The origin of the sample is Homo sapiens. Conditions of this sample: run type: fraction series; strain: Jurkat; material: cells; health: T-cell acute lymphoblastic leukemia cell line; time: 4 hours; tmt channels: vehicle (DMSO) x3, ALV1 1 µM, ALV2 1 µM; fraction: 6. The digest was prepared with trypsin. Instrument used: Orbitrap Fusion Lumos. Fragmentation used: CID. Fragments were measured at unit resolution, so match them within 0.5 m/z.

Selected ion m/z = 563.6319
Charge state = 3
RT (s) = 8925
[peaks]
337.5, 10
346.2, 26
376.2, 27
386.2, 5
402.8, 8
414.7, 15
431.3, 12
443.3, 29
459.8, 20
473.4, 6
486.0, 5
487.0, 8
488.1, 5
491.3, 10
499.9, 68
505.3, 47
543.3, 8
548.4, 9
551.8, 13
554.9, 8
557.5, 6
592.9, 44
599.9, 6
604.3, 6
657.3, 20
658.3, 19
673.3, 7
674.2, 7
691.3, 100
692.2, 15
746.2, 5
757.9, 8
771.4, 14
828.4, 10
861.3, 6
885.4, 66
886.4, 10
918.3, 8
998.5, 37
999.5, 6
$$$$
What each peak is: 376.2 y3+ +NSR; 505.3 y4+ +E; 691.3 y5+ +W; 346.2 y5++; 402.8 y6++ +L; 861.3 y7+ +G; 431.3 y7++; 918.3 y8+ +G; 459.8 y8++; 771.4 b5+; 828.4 b6+ +G; 414.7 b6++; 885.4 b7+ +G; 443.3 b7++; 998.5 b8+ +L; 499.9 b8++; 592.9 b9++ +W; 657.3 b10++ +E; 757.9 b12++ +NS; 673.3 y5-H2O+; 491.3 b8-H2O++ or b8-NH3++; 557.5 precursor-H2O+++; 692.2 y5+ isotope; 886.4 b7+ isotope; 999.5 b8+ isotope
First choice: [TMT6plex]-LADELGGLWENSR (0.99)
Formula: C71[13C]4H118N19[15N]O24; Error: +0.4 ppm; Matched intensity: 84%; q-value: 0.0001; Protein: Speckle-type POZ protein (SPOP, O43791); Precursor neutral mass: 1687.874 Da